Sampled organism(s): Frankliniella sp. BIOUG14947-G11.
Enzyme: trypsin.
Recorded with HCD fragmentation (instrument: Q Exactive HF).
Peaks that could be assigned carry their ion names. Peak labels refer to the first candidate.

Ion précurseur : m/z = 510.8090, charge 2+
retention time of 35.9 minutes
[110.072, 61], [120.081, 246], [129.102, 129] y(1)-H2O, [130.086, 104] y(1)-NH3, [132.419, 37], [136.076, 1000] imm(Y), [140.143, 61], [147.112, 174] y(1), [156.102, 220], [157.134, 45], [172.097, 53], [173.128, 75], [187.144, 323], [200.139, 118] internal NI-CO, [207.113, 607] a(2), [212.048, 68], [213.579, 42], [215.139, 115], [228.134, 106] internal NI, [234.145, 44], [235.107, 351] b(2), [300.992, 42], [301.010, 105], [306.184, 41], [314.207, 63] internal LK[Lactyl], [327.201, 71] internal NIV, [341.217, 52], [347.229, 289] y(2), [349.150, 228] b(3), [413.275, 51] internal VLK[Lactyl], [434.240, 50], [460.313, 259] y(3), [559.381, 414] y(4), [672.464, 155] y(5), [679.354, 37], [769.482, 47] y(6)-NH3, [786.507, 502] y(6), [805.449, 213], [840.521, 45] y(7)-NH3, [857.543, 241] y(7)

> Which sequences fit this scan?
#1 YANIVLK[Lactyl]K	90%